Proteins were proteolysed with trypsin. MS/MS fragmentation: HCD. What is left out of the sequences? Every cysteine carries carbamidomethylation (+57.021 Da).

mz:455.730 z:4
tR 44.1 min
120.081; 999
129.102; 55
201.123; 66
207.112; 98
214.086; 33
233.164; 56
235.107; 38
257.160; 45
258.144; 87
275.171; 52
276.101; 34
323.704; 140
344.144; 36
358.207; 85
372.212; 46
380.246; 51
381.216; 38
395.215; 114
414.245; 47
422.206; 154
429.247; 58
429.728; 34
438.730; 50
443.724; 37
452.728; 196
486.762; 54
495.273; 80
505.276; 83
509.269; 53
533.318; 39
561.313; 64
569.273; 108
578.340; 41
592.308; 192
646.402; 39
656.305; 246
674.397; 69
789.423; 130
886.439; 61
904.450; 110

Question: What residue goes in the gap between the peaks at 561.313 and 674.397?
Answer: The observed gap, 113.084, agrees with the residue mass of leucine or isoleucine (L/I), 113.084.

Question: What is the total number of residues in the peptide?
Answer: Its length is 14 residues.

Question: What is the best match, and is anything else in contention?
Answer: RKEFLDDLFSFM(+15.99)QK
ID confidence: 99%
Next best: none found

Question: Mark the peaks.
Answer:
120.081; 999 immonium F
129.102; 55 y1-H2O
201.123; 66 unknown
207.112; 98 internal FS-CO
214.086; 33 unknown
233.164; 56 unknown
235.107; 38 internal FS
257.160; 45 y2-H2O
258.144; 87 y2-NH3
275.171; 52 y2
276.101; 34 internal M(+15.99)Q
323.704; 140 unknown
344.144; 36 internal LDD
358.207; 85 y3-CH4SO
372.212; 46 unknown
380.246; 51 unknown
381.216; 38 unknown
395.215; 114 b6++
414.245; 47 b3
422.206; 154 y3
429.247; 58 unknown
429.728; 34 unknown
438.730; 50 unknown
443.724; 37 b7-H2O++
452.728; 196 b7++
486.762; 54 unknown
495.273; 80 unknown
505.276; 83 y4-CH4SO
509.269; 53 b8++
533.318; 39 a4
561.313; 64 b4
569.273; 108 y4
578.340; 41 unknown
592.308; 192 y5-CH4SO
646.402; 39 a5
656.305; 246 y5
674.397; 69 b5
789.423; 130 b6
886.439; 61 b7-H2O
904.450; 110 b7

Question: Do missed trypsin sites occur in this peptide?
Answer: 2, after R1 and K2.

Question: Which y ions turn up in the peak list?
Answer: y2, y3, y4 and y5.

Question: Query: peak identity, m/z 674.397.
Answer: The peak at m/z 674.397 is the ion b5, which here means the first 5 residues (RKEFL), charge 1+.

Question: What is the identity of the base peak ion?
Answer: m/z 120.081 represents immonium F, namely the immonium ion of phenylalanine.